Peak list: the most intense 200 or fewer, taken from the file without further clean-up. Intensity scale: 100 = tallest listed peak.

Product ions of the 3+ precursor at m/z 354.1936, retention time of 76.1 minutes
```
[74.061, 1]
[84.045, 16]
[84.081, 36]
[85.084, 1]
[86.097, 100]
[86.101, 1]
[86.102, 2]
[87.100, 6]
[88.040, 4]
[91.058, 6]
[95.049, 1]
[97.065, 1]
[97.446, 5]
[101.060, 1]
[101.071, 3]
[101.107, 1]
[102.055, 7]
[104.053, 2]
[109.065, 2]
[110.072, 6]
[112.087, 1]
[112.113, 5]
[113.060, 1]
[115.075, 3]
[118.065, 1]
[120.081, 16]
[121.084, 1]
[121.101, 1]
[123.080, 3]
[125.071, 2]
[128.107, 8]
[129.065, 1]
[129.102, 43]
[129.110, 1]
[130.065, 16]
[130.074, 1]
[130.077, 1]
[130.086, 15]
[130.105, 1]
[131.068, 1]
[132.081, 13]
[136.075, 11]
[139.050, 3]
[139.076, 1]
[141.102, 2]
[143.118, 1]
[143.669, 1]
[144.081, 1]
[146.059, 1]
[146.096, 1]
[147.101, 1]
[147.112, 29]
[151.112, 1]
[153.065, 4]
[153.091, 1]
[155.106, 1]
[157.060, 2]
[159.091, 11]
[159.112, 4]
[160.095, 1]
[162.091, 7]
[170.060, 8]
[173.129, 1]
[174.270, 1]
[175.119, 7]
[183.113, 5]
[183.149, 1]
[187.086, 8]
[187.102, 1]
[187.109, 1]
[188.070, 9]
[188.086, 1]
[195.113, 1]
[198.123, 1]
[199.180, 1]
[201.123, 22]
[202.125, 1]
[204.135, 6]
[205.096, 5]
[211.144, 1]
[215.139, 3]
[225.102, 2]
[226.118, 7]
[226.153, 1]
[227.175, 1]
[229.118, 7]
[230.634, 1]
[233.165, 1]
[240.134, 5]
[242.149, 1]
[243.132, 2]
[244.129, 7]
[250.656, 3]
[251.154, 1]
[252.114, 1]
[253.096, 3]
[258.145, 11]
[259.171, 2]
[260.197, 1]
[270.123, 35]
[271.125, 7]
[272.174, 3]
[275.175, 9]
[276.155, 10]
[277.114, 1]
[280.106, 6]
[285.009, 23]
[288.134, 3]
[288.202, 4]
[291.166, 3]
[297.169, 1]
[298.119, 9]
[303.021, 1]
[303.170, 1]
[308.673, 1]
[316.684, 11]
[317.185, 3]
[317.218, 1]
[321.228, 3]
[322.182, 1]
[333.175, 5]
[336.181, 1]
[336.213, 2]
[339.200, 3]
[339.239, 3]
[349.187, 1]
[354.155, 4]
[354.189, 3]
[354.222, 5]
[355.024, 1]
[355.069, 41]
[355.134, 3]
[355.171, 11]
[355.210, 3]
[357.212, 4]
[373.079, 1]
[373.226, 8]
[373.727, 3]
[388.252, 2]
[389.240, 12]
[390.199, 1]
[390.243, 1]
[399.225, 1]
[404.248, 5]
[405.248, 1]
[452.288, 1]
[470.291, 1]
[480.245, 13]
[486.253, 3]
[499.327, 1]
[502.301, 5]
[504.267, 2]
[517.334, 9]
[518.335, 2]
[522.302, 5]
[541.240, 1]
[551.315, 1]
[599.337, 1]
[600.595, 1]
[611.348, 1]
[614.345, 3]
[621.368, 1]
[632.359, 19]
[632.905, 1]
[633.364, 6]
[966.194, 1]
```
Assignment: EWLDKIEK
Posterior probability: 0.99
Not ruled out: none close
Precursor error: -1.0 ppm
Intensity explained: 44%
Bond coverage: 6 of 7
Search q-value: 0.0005
Protein's organism: Mus musculus
Explained peaks:
74.061	y1 2+
84.045	Imm-E-H2O
84.081	Imm-K-NH3
85.084	Imm-K-NH3 isotope
86.097	Imm-L/I
87.100	Imm-L/I isotope
88.040	Imm-D
101.107	Imm-K
102.055	a1
129.102	y1-H2O
130.086	y1-NH3
147.112	y1
159.091	Imm-W
160.095	Imm-W isotope
250.656	y4-NH3 2+
258.145	y2-H2O
259.171	y4 2+
276.155	y2
288.134	a2
298.119	b2-H2O
316.684	y5 2+
317.185	y5 2+ isotope
357.212	int LDK
373.226	y6 2+
373.727	y6 2+ isotope
389.240	y3
390.243	y3 isotope
486.253	int DKIE
499.327	y4-H2O
517.334	y4
518.335	y4 isotope
614.345	y5-H2O
632.359	y5
633.364	y5 isotope

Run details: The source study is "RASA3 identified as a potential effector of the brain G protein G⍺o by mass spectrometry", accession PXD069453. This one is from Mus musculus. Recorded for this sample: material: whole brain lysate immunoprecipitate; treatment: anti-Gαo IP, GDP; dose: 100 µM nucleotide; extract: gel plug in-gel tryptic digest. The protein sample was treated with trypsin for digestion. These are HCD spectra acquired on Q Exactive Plus.